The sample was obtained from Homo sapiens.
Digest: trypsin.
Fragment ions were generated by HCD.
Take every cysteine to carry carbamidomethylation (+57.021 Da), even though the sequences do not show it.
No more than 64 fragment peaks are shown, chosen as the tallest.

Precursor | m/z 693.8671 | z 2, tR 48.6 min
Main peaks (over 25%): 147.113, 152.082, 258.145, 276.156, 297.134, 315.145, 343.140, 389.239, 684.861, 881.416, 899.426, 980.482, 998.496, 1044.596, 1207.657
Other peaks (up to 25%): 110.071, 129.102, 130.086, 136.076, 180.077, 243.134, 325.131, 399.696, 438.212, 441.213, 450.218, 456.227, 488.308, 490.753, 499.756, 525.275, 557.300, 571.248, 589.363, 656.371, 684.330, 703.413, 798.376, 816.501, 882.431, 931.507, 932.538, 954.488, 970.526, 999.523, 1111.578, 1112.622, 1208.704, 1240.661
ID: (ac)-HYLDINTVLEK
Probability: 99%
Could also be: none
Modified residues: acetylation on the N-terminus
Elemental formula: C63H99N15O20
Monoisotopic mass: 1385.7191 Da
Backbone bonds with an ion: 10 of 10
Protein's organism: Homo sapiens
Ion assignments:
a_1: 152.082
prec-18^2: 684.861
b_2: 343.140
y_9: 1044.596
y_1: 147.113
y_2: 276.156
y_3: 389.239
y_10: 1207.657
b_7: 899.426
a_2: 315.145
y_2-18: 258.145
b_8-18: 980.482
b_8: 998.496
b_7-18: 881.416
b_1: 180.077
b_2-18: 325.131
y_8: 931.507
b_6: 798.376
b_9: 1111.578
b_5: 684.330
b_7-18^2: 441.213
b_4: 571.248
y_1-18: 129.102
y_1-17: 130.086
b_7^2: 450.218
b_3: 456.227
imm(Y): 136.076
y_5: 589.363
b_8^2: 499.756
internal LE: 243.134
b_6^2: 399.696
b_3-18: 438.212
imm(H): 110.071
y_4: 488.308